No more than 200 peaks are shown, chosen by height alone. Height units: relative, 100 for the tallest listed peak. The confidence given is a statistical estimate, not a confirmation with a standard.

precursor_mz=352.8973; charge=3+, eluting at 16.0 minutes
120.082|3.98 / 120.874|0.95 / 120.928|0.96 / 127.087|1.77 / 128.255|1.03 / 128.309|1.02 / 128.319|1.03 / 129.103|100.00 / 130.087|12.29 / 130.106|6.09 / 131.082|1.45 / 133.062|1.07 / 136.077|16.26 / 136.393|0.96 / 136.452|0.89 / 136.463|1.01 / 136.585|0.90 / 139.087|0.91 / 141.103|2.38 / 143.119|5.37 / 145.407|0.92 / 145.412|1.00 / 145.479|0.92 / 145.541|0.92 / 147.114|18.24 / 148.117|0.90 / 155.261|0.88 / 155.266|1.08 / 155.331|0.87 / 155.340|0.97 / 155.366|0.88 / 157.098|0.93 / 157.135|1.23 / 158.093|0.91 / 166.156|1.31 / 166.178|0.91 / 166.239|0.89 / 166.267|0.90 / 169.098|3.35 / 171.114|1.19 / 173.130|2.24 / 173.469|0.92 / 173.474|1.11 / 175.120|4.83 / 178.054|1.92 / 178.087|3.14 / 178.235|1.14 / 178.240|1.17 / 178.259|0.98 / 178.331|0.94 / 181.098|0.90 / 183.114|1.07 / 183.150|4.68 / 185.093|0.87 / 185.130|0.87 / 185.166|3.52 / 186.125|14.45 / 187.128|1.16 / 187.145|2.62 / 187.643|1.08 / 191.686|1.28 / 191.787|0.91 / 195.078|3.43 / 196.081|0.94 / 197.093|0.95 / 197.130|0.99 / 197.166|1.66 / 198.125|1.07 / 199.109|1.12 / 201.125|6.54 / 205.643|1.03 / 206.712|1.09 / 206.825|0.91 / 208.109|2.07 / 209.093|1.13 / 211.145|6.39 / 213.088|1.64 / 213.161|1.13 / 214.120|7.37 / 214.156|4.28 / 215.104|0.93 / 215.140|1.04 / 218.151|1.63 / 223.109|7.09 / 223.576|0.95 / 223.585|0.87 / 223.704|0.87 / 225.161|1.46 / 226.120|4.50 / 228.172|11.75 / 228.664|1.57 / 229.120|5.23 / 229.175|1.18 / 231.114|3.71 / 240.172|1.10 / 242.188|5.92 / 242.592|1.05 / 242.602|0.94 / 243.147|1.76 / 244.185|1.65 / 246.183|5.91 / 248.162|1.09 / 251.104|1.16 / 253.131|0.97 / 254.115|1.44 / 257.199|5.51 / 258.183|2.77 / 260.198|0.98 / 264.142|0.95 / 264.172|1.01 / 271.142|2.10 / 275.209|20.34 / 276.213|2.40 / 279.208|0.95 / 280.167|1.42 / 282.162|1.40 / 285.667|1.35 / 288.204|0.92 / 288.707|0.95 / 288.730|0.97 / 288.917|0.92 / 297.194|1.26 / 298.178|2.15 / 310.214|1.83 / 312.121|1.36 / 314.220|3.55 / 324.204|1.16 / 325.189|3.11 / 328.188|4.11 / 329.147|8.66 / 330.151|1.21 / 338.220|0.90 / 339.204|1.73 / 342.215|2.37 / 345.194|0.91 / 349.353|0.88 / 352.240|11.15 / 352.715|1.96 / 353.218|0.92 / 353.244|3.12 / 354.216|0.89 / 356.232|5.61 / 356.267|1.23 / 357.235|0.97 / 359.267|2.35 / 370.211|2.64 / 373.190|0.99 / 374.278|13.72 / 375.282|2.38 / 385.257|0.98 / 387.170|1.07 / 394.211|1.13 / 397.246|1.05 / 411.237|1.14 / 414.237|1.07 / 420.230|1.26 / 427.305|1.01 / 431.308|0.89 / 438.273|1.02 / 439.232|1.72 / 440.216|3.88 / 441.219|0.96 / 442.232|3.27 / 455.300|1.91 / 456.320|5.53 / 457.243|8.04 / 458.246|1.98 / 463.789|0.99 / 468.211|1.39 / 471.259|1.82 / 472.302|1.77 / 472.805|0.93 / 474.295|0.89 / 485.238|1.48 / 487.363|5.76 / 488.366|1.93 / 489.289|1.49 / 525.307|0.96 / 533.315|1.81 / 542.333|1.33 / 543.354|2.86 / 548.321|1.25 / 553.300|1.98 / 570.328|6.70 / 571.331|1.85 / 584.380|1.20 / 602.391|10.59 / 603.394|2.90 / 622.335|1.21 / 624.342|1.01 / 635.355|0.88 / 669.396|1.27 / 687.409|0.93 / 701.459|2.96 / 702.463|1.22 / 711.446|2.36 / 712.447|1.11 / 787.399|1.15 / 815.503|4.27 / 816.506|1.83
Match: LKNVDIVKK, probability 99%
Formula: C48H89N13O13
Monoisotopic mass: 1055.6703 Da
Precursor error: -0.2 ppm
Intensity explained: 48%
Bonds covered: 8 of 8
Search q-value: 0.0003
Protein match: 50S ribosomal protein L17 (rplQ, Q1Q167)
Protein positions: 80-88
Neutral mass: 1055.670 Da
Order not fixed by the main ion series: none
Explained peaks: 129.103 [y(1)-H2O]; 130.087 [y(1)-NH3]; 130.106 [y(1)-H2O+i]; 147.114 [y(1)]; 148.117 [y(1)+i]; 187.643 [y(3)²⁺]; 225.161 [b(2)-NH3]; 242.188 [b(2)]; 244.185 [y(4)²⁺]; 257.199 [y(2)-H2O]; 258.183 [y(2)-NH3]; 275.209 [y(2)]; 276.213 [y(2)+i]; 285.667 [b(5)²⁺]; 328.188 [int(VDI)]; 329.147 [int(NVD)]; 330.151 [int(NVD)+i]; 338.220 [b(3)-H2O]; 339.204 [b(3)-NH3]; 342.215 [int(KNV)]; 356.232 [b(3)]; 356.267 [y(3)-H2O]; 357.235 [b(3)+i]; 374.278 [y(3)]; 375.282 [y(3)+i]; 427.305 [a(4)]; 438.273 [b(4)-NH3]; 442.232 [int(NVDI)]; 455.300 [b(4)]; 457.243 [int(KNVD)]; 458.246 [int(KNVD)+i]; 463.789 [y(8)-NH3²⁺]; 472.302 [y(8)²⁺]; 472.805 [y(8)²⁺+i]; 487.363 [y(4)]; 488.366 [y(4)+i]; 542.333 [a(5)]; 553.300 [b(5)-NH3]; 570.328 [b(5)]; 571.331 [b(5)+i]; 584.380 [y(5)-H2O]; 602.391 [y(5)]; 603.394 [y(5)+i]; 701.459 [y(6)]; 702.463 [y(6)+i]; 815.503 [y(7)]; 816.506 [y(7)+i]

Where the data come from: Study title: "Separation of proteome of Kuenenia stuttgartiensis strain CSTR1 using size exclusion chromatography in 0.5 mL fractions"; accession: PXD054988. The sample analysed here came from Candidatus Kuenenia stuttgartensis. Sample conditions: run type: fraction series; strain: CSTR1; material: cell extract; extract: size exclusion fraction F3 (0.5 mL); fraction: F3. The proteins underwent trypsin digestion. Instrument: Orbitrap Fusion, HCD.